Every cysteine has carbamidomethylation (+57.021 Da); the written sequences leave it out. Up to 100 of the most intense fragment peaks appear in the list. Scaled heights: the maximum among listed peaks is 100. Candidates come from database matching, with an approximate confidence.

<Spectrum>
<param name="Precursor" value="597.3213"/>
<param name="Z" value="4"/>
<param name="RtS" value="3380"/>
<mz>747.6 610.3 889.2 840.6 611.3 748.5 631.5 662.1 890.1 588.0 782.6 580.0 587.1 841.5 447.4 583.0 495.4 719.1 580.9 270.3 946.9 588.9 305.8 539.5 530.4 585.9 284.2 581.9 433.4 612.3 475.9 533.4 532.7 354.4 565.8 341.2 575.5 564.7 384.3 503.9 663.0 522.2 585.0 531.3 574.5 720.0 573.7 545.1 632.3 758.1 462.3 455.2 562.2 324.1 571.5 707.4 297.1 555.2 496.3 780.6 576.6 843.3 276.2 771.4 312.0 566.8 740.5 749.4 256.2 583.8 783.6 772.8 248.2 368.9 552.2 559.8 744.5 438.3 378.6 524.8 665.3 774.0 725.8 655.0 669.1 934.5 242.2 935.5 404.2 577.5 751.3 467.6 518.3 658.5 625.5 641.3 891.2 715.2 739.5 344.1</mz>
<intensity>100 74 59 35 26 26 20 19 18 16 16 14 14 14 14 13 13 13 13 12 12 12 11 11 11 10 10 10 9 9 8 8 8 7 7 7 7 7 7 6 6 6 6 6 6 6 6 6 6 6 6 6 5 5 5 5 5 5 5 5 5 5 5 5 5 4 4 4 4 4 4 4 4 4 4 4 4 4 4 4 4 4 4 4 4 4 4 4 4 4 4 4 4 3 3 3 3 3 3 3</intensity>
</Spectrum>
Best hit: RLPQDPWGNPYQYLQPGTKK
Estimated confidence: 0.99
Modified residues: none
Bonds covered: 12 of 19
Precursor neutral mass: 2385.256 Da
Order not fixed by the main ion series: R1-L2, P3-Q4, P10-Q12, G17-K20
Explained peaks: 270.3 b2+; 305.8 b5++; 433.4 y4+; 447.4 b7++; 475.9 b8++; 495.4 b4+; 496.3 b4+ isotope; 530.4 y5+; 532.7 b9++; 610.3 b5+; 611.3 b5+ isotope; 631.5 y16+++; 658.5 y6+; 662.1 y11++; 707.4 b6+; 719.1 y12++; 747.6 y13++; 771.4 y7+; 840.6 y14++; 889.2 y15++; 934.5 y8+; 946.9 y16++

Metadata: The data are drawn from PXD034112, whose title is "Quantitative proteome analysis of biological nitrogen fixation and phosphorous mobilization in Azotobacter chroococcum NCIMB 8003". Peptides were produced with trypsin as the protease. The instrument was Orbitrap Fusion, and the fragmentation method was CID. Fragment m/z values are accurate only to about 0.5.